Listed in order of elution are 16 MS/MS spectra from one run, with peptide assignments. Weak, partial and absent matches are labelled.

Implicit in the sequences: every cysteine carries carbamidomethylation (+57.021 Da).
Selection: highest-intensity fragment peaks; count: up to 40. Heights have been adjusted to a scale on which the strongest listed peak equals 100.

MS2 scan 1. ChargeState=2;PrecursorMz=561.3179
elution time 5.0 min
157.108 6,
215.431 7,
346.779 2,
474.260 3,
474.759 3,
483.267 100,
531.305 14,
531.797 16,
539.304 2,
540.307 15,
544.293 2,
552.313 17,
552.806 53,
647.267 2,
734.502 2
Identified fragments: 157.11 -> y1-18, 474.26 -> b10^2, 474.76 -> y10-17^2, 483.27 -> b5, 552.31 -> prec-18^2, 552.81 -> prec-17^2
Suggested sequence: RGPATRPPGGR (toss-up, 60%)

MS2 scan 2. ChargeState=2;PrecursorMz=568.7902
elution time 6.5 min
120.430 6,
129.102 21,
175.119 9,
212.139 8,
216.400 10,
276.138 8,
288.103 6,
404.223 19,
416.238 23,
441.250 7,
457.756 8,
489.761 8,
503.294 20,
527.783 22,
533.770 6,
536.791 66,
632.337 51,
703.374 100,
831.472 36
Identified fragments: 175.12 -> y1, 276.14 -> int(M(+15.99)K), 288.10 -> b3-18, 404.22 -> y4, 416.24 -> y8^2, 441.25 -> b5-64, 457.76 -> y9-64^2, 489.76 -> y9^2, 503.29 -> y5, 536.79 -> prec-64^2, 632.34 -> y6, 703.37 -> y7, 831.47 -> y8
Suggested sequence: ASM(+15.99)KAEVASAR (near certain, 99%)
Calculated monoisotopic mass: 1135.5656 Da | Explained intensity: 83% | Bonds covered: 7 of 10 | Order not fixed by the main ion series: A1-S2, A8-A10

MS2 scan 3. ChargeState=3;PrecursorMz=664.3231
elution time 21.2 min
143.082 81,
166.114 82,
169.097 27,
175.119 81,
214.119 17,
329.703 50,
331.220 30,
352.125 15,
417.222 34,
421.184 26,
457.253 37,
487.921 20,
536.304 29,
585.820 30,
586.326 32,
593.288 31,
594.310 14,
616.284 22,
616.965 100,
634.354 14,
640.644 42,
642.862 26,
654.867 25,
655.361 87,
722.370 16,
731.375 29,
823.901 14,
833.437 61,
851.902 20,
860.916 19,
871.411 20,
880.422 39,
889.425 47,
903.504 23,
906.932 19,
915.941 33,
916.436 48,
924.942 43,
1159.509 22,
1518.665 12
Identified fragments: 143.08 -> b2, 166.11 -> y2^2, 175.12 -> y1, 214.12 -> b3, 329.70 -> y5^2, 331.22 -> y2, 536.30 -> y9^2, 593.29 -> y17^3, 616.97 -> y18^3, 640.64 -> y19^3, 722.37 -> y13-18^2, 731.38 -> y13^2, 851.90 -> y16-18^2, 860.92 -> y16^2, 880.42 -> y17-18^2, 889.43 -> y17^2, 915.94 -> y18-18^2, 916.44 -> y18-17^2, 924.94 -> y18^2
Suggested sequence: AAAGGSDSSTDRAADVIDRR (very likely, 90%)
Calculated monoisotopic mass: 1989.9464 Da | Explained intensity: 59% | Bonds covered: 9 of 19 | Order not fixed by the main ion series: G5-D7, S8-D11, R12-D15, V16-D18
Probable co-eluting peptide: GRDWTPESTEPAAHPNAR [z=3] - 457.25 -> y4, 594.31 -> y5, 616.28 -> b5, 833.44 -> y8

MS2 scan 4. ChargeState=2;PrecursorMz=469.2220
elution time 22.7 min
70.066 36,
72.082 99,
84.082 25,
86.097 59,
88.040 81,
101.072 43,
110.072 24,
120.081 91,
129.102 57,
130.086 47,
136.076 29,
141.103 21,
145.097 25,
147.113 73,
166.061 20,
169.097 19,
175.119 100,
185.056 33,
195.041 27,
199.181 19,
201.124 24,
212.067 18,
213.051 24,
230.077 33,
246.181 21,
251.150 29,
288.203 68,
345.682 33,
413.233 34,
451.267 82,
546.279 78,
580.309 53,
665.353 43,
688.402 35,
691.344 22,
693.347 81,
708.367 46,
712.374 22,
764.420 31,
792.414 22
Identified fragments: 86.10 -> L/I immonium, 88.04 -> a1, 101.07 -> Q immonium, 136.08 -> Y immonium, 175.12 -> y1, 212.07 -> b2-18, 213.05 -> b2-17, 230.08 -> b2, 288.20 -> y2, 345.68 -> y5-18^2, 451.27 -> y3, 580.31 -> y4, 691.34 -> y5-17, 708.37 -> y5
Suggested sequence: DNQEYLR (near certain, 99%)
Calculated monoisotopic mass: 936.4301 Da | Explained intensity: 40% | Bonds covered: 5 of 6 | Order not fixed by the main ion series: D1-N2

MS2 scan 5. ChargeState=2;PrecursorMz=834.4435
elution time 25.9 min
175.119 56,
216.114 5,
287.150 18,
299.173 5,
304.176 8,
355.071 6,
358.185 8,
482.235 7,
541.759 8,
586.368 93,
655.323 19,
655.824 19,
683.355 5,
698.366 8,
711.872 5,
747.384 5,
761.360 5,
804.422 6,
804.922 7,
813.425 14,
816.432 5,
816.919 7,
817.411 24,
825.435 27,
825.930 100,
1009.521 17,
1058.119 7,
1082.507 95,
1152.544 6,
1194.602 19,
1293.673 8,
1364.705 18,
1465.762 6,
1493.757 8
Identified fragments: 175.12 -> y1, 287.15 -> b2-17, 299.17 -> int(GGLA), 304.18 -> b2, 358.19 -> b3-17, 541.76 -> b10^2, 586.37 -> y6, 655.32 -> b13^2, 655.82 -> b13^2 M+1, 698.37 -> b7-18, 711.87 -> b14^2, 747.38 -> b15^2, 825.44 -> prec-18^2, 825.93 -> prec-17^2, 1009.52 -> y10, 1082.51 -> b10, 1194.60 -> y12, 1293.67 -> y13, 1364.71 -> y14, 1465.76 -> a15, 1493.76 -> b15
Suggested sequence: FRAVGQGHNDLGGLAR (near certain, 99%)
Calculated monoisotopic mass: 1666.8652 Da | Explained intensity: 84% | Bonds covered: 8 of 15 | Order not fixed by the main ion series: F1-R2, G5-Q6, G7-D10, L11-G13

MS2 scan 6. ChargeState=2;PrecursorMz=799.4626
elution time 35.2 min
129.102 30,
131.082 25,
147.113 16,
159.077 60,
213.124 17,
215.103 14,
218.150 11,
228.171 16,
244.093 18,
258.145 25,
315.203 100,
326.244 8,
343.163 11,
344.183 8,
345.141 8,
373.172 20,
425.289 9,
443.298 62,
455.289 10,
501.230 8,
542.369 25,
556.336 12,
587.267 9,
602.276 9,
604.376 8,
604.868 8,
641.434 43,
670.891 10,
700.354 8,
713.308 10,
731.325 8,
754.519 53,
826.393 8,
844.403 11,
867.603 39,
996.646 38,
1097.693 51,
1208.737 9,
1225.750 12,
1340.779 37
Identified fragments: 129.10 -> y1-18, 131.08 -> a2, 147.11 -> y1, 159.08 -> b2, 215.10 -> int(VD), 218.15 -> y2, 228.17 -> int(VK), 244.09 -> int(DQ), 258.15 -> b3, 315.20 -> y3, 326.24 -> int(IIV), 343.16 -> int(VDQ), 344.18 -> int(TEI), 345.14 -> int(DQT), 373.17 -> b4, 425.29 -> y4-18, 443.30 -> y4, 455.29 -> int(EIIV), 501.23 -> b5, 542.37 -> y5, 602.28 -> b6, 604.38 -> y11-18^2, 604.87 -> y11-17^2, 641.43 -> y6, 670.89 -> y12^2, 713.31 -> b7-18, 731.33 -> b7, 754.52 -> y7, 826.39 -> b8-18, 844.40 -> b8, 867.60 -> y8, 996.65 -> y9, 1097.69 -> y10, 1225.75 -> y11, 1340.78 -> y12
Suggested sequence: SAVDQTEIIVVKPAK (near certain, 99%)
Calculated monoisotopic mass: 1596.9087 Da | Explained intensity: 94% | Bonds covered: 13 of 14 | Order not fixed by the main ion series: S1-A2

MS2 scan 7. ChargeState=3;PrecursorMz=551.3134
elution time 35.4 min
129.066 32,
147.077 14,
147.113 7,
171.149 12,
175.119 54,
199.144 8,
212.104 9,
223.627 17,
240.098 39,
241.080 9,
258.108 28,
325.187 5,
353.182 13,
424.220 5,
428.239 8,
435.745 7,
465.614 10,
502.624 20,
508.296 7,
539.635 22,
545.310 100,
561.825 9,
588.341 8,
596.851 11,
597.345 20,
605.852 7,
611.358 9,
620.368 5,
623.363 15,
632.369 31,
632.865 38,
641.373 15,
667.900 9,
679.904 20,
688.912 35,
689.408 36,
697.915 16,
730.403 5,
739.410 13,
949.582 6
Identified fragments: 175.12 -> y1, 223.63 -> y3^2, 240.10 -> b2-18, 241.08 -> b2-17, 258.11 -> b2, 353.18 -> b3-18, 424.22 -> b4-18, 428.24 -> y3-18, 435.75 -> y7^2, 465.61 -> y12^3, 508.30 -> y13^3, 545.31 -> prec-18^3, 561.83 -> y9-17^2, 596.85 -> y10-18^2, 597.35 -> y10-17^2, 605.85 -> y10^2, 632.37 -> y11-18^2, 632.87 -> y11-17^2, 641.37 -> y11^2, 688.91 -> y12-18^2, 689.41 -> y12-17^2, 697.92 -> y12^2, 730.40 -> b13-18^2, 739.41 -> b13^2
Suggested sequence: EQLAALRPVLDRDR (very likely, 90%)
Calculated monoisotopic mass: 1650.9166 Da | Explained intensity: 73% | Bonds covered: 7 of 13 | Order not fixed by the main ion series: A5-R7, P8-D11, R12-D13

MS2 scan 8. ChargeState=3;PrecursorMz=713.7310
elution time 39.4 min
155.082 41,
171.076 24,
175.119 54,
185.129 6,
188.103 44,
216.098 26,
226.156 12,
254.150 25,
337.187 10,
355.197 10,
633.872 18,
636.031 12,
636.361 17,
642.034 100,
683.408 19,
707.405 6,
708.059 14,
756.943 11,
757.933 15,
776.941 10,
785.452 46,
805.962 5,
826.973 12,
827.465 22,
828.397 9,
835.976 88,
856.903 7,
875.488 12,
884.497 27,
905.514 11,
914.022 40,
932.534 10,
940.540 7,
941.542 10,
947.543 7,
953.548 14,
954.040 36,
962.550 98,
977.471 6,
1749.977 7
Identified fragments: 155.08 -> int(PG), 175.12 -> y1, 188.10 -> a2, 216.10 -> b2, 254.15 -> int(PGV), 355.20 -> int(TPGV), 633.87 -> y11^2, 642.03 -> y18^3, 683.41 -> y12^2, 708.06 -> prec-17^3, 756.94 -> y13^2, 776.94 -> y14-17^2, 785.45 -> y14^2, 826.97 -> y15-18^2, 827.47 -> y15-17^2, 835.98 -> y15^2, 905.51 -> y17-17^2, 914.02 -> y17^2, 953.55 -> y18-18^2, 954.04 -> y18-17^2, 962.55 -> y18^2
Suggested sequence: NTPGVTGFVGLTNRPSPLRR (very likely, 90%)
Calculated monoisotopic mass: 2138.1709 Da | Explained intensity: 78% | Bonds covered: 8 of 19 | Order not fixed by the main ion series: N1-T2, G4-V5, G10-R19

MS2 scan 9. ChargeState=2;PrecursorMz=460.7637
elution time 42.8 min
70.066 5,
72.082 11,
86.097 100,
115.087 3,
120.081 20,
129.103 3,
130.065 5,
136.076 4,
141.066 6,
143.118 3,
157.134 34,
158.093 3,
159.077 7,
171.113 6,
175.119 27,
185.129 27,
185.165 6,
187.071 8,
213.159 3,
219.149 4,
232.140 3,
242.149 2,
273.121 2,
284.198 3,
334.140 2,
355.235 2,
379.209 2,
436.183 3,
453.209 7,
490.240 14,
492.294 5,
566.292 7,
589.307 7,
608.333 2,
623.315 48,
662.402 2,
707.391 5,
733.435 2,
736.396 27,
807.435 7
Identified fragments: 86.10 -> L/I immonium, 136.08 -> Y immonium, 143.12 -> int(IG-28), 157.13 -> a2, 158.09 -> y1-17, 171.11 -> int(IG), 175.12 -> y1, 185.13 -> b2, 242.15 -> int(AIG), 273.12 -> y2-17, 284.20 -> int(IGL), 355.24 -> b4, 436.18 -> y3-17, 453.21 -> y3, 566.29 -> y4, 623.32 -> y5, 736.40 -> y6, 807.44 -> y7
Suggested sequence: LAIGLYDR (near certain, 99%)
Calculated monoisotopic mass: 919.5127 Da | Explained intensity: 72% | Bonds covered: 6 of 7 | Order not fixed by the main ion series: Y6-D7

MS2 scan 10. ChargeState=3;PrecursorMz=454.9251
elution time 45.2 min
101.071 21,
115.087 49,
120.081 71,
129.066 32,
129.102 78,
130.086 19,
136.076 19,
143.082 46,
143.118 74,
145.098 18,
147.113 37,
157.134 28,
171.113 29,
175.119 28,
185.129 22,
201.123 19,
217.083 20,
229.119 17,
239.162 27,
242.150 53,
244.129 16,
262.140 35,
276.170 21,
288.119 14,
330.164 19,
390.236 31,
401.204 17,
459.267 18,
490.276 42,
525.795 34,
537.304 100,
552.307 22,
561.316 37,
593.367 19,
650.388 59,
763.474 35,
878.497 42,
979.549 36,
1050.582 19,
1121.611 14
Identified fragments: 101.07 -> a2, 115.09 -> int(AA-28), 120.08 -> F immonium, 129.07 -> b2, 129.10 -> y1-18, 130.09 -> y1-17, 143.08 -> int(AA), 143.12 -> int(GI-28), 147.11 -> y1, 157.13 -> int(IA-28), 171.11 -> int(GI), 185.13 -> int(IA), 201.12 -> int(DL-28), 217.08 -> int(TD), 229.12 -> int(DL), 242.15 -> b3, 244.13 -> y2-18, 262.14 -> y2, 276.17 -> int(FK), 288.12 -> int(ATD), 330.16 -> int(TDL), 390.24 -> y3, 401.20 -> int(ATDL), 490.28 -> y8^2, 525.80 -> y9^2, 537.30 -> y4, 552.31 -> y10-18^2, 561.32 -> y10^2, 650.39 -> y5, 763.47 -> y6, 878.50 -> y7, 979.55 -> y8, 1050.58 -> y9, 1121.61 -> y10
Suggested sequence: AGIAATDLIFKDK (near certain, 99%)
Calculated monoisotopic mass: 1361.7555 Da | Explained intensity: 90% | Bonds covered: 11 of 12 | Order not fixed by the main ion series: A1-G2

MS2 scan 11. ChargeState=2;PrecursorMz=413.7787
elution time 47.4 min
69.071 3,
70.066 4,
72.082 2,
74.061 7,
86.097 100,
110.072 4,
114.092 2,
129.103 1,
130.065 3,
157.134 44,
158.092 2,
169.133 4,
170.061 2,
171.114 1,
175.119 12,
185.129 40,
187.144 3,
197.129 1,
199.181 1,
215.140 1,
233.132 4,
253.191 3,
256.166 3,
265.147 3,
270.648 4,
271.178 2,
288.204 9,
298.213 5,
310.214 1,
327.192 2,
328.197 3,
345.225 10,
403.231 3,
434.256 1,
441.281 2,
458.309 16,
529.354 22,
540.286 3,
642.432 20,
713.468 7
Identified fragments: 86.10 -> L/I immonium, 157.13 -> a2, 158.09 -> y1-17, 171.11 -> int(LG), 175.12 -> y1, 185.13 -> b2, 256.17 -> int(ALA), 271.18 -> y2-17, 288.20 -> y2, 298.21 -> b3, 328.20 -> y3-17, 345.23 -> y3, 441.28 -> y4-17, 458.31 -> y4, 642.43 -> y6, 713.47 -> y7
Suggested sequence: IALALGIR (near certain, 99%)
Calculated monoisotopic mass: 825.5436 Da | Explained intensity: 76% | Bonds covered: 7 of 7 | Order not fixed by the main ion series: none

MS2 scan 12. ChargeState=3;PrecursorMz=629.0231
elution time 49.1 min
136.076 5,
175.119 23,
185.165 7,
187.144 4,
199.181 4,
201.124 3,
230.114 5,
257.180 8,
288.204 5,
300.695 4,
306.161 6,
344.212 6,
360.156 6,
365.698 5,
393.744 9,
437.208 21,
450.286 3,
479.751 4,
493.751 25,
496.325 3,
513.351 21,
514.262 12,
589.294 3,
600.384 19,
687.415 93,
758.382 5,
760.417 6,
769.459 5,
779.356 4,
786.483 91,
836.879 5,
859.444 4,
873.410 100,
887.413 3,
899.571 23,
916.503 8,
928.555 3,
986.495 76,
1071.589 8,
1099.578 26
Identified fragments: 175.12 -> y1, 257.18 -> y4^2, 300.70 -> y5^2, 306.16 -> b5^2, 344.21 -> y6^2, 360.16 -> int(PFD), 393.74 -> y7^2, 437.21 -> b7^2, 450.29 -> y8^2, 493.75 -> b8^2, 496.33 -> y4-17, 513.35 -> y4, 514.26 -> b4, 600.38 -> y5, 687.42 -> y6, 758.38 -> b6, 769.46 -> y7-17, 786.48 -> y7, 873.41 -> b7, 899.57 -> y8, 986.50 -> b8, 1071.59 -> a9, 1099.58 -> b9
Suggested sequence: LRDEPFDLIVSSPLKR (near certain, 99%)
Calculated monoisotopic mass: 1884.0469 Da | Explained intensity: 88% | Bonds covered: 10 of 15 | Order not fixed by the main ion series: L1-E4, P13-K15

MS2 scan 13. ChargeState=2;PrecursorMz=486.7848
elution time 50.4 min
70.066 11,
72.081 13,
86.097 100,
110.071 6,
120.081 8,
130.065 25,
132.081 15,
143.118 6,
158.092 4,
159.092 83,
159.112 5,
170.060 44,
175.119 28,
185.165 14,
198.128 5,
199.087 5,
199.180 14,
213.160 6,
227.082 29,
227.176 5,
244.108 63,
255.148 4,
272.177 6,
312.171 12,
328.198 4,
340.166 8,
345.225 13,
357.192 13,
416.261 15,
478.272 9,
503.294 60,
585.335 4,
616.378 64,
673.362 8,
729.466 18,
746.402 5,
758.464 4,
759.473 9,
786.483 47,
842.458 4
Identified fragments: 86.10 -> L/I immonium, 158.09 -> y1-17, 159.09 -> W immonium, 175.12 -> y1, 199.18 -> int(II-28), 227.18 -> int(II), 244.11 -> b2, 328.20 -> y3-17, 345.23 -> y3, 357.19 -> b3, 416.26 -> y4, 478.27 -> prec-17^2, 503.29 -> y5, 616.38 -> y6, 729.47 -> y7, 786.48 -> y8
Suggested sequence: WGIISAGLR (near certain, 99%)
Calculated monoisotopic mass: 971.5553 Da | Explained intensity: 68% | Bonds covered: 7 of 8 | Order not fixed by the main ion series: G7-L8

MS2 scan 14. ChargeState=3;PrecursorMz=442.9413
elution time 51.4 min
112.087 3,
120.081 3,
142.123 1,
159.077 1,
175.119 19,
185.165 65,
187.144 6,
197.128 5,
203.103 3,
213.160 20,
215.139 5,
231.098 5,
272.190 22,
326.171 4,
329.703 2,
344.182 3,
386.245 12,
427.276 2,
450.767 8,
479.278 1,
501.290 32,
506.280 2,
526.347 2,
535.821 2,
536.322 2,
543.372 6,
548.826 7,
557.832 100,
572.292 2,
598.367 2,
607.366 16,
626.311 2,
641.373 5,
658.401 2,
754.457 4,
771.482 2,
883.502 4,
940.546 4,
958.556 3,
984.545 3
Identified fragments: 112.09 -> R-17 immonium, 175.12 -> y1, 185.17 -> a2, 187.14 -> int(LT-28), 197.13 -> int(LT-18), 203.10 -> int(TE-28), 213.16 -> b2, 215.14 -> int(LT), 231.10 -> int(TE), 272.19 -> y4^2, 326.17 -> int(LTE-18), 329.70 -> y5^2, 344.18 -> int(LTE), 386.25 -> y6^2, 427.28 -> y3-17, 450.77 -> y7^2, 501.29 -> y8^2, 526.35 -> y4-17, 543.37 -> y4, 548.83 -> y9-18^2, 557.83 -> y9^2, 598.37 -> y10-18^2, 607.37 -> y10^2, 641.37 -> y5-17, 658.40 -> y5, 754.46 -> y6-17, 771.48 -> y6, 984.55 -> y8-17
Suggested sequence: LVLTELDVLRR (near certain, 99%)
Calculated monoisotopic mass: 1325.8031 Da | Explained intensity: 93% | Bonds covered: 8 of 10 | Order not fixed by the main ion series: V8-R10

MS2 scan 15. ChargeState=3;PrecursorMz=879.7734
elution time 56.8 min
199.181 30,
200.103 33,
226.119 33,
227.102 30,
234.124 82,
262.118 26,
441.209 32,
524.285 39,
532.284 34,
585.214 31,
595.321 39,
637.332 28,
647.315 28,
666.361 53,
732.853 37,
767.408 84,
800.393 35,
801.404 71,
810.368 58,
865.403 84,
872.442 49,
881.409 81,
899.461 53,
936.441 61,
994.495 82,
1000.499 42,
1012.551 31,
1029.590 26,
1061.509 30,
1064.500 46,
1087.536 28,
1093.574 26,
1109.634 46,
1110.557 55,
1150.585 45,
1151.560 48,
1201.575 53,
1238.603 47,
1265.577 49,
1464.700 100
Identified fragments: 234.12 -> a2, 262.12 -> b2, 441.21 -> int(PQTN), 637.33 -> int(PQTNPV), 801.40 -> y7-64, 865.40 -> y7, 872.44 -> y8-64, 881.41 -> b8-17, 936.44 -> y8, 1000.50 -> y10-64, 1061.51 -> b9, 1064.50 -> y10, 1087.54 -> y11-64, 1201.58 -> y12-64, 1265.58 -> y12
Suggested sequence: NFPQTNPVYVLVNSGAAGNMM(+15.99)QIR (toss-up, 45%); or NFPQTNPVYVLVNSGAAGNM(+15.99)MQIR (toss-up, 40%)
Probable co-eluting peptide: AQLNAATTTVQGSGWGVLAYDATGQR [z=3] - 200.10 -> b2, 532.28 -> y5, 647.32 -> y6, 994.50 -> y9, 1150.59 -> y11

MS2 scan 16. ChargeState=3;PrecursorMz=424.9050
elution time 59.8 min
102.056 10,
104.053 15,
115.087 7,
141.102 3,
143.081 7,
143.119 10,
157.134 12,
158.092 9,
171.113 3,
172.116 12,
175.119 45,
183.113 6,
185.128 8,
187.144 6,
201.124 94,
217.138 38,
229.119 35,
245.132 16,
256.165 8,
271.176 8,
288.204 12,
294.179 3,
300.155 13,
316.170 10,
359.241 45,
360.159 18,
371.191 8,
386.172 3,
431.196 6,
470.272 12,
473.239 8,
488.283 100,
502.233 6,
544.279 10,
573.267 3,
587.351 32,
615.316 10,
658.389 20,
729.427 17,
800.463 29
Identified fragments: 102.06 -> E immonium, 104.05 -> M immonium, 115.09 -> int(AA-28), 143.08 -> int(AA), 143.12 -> int(AV-28), 157.13 -> int(LA-28), 158.09 -> y1-17, 171.11 -> int(AV), 175.12 -> y1, 185.13 -> int(LA), 201.12 -> a2, 217.14 -> int(LM-28), 229.12 -> b2, 245.13 -> int(LM), 256.17 -> int(LAA), 271.18 -> y2-17, 288.20 -> y2, 294.18 -> y5^2, 300.16 -> int(AVE), 316.17 -> int(MLA), 359.24 -> y3, 360.16 -> b3, 371.19 -> int(AAVE), 470.27 -> y4-18, 473.24 -> b4, 488.28 -> y4, 544.28 -> b5, 587.35 -> y5, 615.32 -> b6, 658.39 -> y6, 729.43 -> y7, 800.46 -> y8
Suggested sequence: DLMLAAAVEALR (near certain, 99%)
Calculated monoisotopic mass: 1271.6908 Da | Explained intensity: 94% | Bonds covered: 10 of 11 | Order not fixed by the main ion series: D1-L2

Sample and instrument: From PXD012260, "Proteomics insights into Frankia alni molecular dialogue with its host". organism=Frankia alni ACN14a. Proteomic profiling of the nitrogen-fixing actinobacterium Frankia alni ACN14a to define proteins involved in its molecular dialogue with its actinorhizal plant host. Sample details: strain: ACN14a. The sample was digested using trypsin. Note that the instrument was Q Exactive.